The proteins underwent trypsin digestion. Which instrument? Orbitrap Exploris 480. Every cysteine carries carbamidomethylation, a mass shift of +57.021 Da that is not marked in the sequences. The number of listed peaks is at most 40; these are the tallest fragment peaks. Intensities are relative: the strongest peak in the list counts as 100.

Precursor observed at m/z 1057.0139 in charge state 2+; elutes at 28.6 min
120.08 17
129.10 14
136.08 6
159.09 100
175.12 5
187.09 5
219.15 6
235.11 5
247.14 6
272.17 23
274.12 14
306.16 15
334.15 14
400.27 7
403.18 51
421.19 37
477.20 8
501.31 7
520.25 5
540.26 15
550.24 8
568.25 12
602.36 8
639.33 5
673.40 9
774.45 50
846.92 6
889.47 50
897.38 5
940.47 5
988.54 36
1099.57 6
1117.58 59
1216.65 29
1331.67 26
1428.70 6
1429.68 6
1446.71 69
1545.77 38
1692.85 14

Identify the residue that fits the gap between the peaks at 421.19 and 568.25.
Gap of 147.06 observed, consistent with residue mass 147.07 for phenylalanine (F).

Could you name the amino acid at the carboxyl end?
Arginine, R.

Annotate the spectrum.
[(175.12, "y1 +R"), (272.17, "y2 +P"), (400.27, "y3 +K"), (501.31, "y4 +T"), (602.36, "y5 +T"), (673.40, "y6 +A"), (774.45, "y7 +T"), (889.47, "y8 +N[+0.9840]"), (988.54, "y9 +V"), (1117.58, "y10 +E"), (1216.65, "y11 +V"), (1331.67, "y12 +D"), (1446.71, "y13 +D"), (1545.77, "y14 +V"), (1692.85, "y15 +F"), (846.92, "y15^2"), (235.11, "b2 +FS"), (421.19, "b3 +W"), (568.25, "b4 +F"), (897.38, "b7 +VDD"), (1099.57, "y10-H2O"), (1428.70, "y13-H2O"), (1429.68, "y13-NH3"), (403.18, "b3-H2O"), (550.24, "b4-H2O"), (540.26, "a4"), (219.15, "int(FV-CO)"), (247.14, "int(FV)"), (274.12, "int(SW)"), (306.16, "int(WF-CO)"), (334.15, "int(WF)"), (477.20, "int(FVDD)"), (520.25, "int(SWFV)"), (120.08, "F immonium"), (159.09, "W immonium")]

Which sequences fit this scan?
FSWFVDDVEVN[+0.9840]TATTKPR (prob. 0.99)